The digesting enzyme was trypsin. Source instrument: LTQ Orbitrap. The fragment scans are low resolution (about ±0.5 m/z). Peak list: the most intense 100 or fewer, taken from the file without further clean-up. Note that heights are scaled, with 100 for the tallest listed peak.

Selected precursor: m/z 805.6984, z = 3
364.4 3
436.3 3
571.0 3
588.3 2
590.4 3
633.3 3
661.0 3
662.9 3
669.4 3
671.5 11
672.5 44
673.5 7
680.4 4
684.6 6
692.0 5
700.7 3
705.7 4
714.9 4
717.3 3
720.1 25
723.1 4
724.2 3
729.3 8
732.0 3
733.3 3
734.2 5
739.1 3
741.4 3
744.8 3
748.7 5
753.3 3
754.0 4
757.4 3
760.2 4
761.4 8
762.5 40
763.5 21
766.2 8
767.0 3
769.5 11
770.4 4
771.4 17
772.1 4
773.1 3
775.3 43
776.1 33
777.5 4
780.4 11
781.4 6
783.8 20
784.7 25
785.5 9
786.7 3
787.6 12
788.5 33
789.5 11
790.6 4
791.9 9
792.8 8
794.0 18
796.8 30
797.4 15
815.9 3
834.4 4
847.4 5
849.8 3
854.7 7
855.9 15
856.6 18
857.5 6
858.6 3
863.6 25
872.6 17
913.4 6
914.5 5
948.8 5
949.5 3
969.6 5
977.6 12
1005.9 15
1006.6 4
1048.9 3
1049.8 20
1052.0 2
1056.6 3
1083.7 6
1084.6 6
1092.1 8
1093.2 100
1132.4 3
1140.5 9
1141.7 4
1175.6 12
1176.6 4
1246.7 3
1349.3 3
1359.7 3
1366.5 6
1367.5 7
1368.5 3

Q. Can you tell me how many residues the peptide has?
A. 21 residues in total.

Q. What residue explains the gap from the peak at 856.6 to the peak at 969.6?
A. Between the peaks lies a gap of 113.0, matching leucine or isoleucine (L/I), for which the residue mass is 113.1.

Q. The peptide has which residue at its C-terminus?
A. That is lysine (K).

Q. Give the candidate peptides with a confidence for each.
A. TESSGGWQNHDC(+57.02)SIALPYVC(+57.02)K(+6.02)
Probability correct: 99%

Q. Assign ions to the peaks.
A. 672.5 (y5); 673.5 (y5 isotope); 771.4 (b14-H2O(2+)); 780.4 (b14(2+)); 791.9 (y13(2+)); 855.9 (y14(2+)); 856.6 (y7); 857.5 (y7 isotope); 863.6 (b16-H2O(2+)); 872.6 (b16(2+)); 969.6 (y8); 977.6 (y16(2+)); 1005.9 (y17(2+)); 1049.8 (y18(2+)); 1056.6 (y9); 1093.2 (y19(2+))

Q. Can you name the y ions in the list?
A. y5, y7, y8, y9, y13, y14, y16, y17, y18 and y19.

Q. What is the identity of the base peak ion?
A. The signal at m/z 1093.2 corresponds to y19(2+), namely the last 19 residues (SSGGWQNHDCSIALPYVCK), charge 2+.

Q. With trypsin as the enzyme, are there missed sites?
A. No, none.